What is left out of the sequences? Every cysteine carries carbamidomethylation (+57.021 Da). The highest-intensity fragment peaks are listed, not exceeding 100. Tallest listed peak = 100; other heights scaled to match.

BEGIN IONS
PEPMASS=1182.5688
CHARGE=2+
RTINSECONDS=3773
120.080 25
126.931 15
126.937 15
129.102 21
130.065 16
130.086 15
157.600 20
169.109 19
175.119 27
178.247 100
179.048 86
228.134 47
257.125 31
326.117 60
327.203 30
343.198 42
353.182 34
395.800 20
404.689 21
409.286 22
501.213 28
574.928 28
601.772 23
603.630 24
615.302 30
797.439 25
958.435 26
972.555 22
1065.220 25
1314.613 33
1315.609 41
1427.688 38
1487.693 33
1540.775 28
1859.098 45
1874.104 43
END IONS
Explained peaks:
| m/z | ion |
|---|---|
| 120.080 | Imm-F |
| 179.048 | y1 |
| 326.117 | y2 |
| 615.302 | b5 |
| 958.435 | b8 |
| 1314.613 | b11 |
| 1315.609 | b11 M+1 |
| 1427.688 | b12 |
| 1540.775 | b13 |
Match: KELDEDDIENLLIQQIEFC (90%)
Modified residues: only the fixed ones; Precursor error: +1.2 ppm; Share of listed intensity explained: 32%; Bonds covered: 7 of 18; Measured neutral mass: 2363.123 Da; Cleavage: one end was not made by the enzyme; Residues whose order the peaks leave open: K1-E5, D6-I8, E9-L11, Q14-E17

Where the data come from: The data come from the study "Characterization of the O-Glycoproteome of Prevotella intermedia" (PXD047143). In terms of species, the sample is from Prevotella intermedia ATCC 25611 = DSM 20706. Recorded for this sample: strain: ATCC 25611. The protease used was trypsin. Mass spectrometer: Orbitrap Fusion Lumos.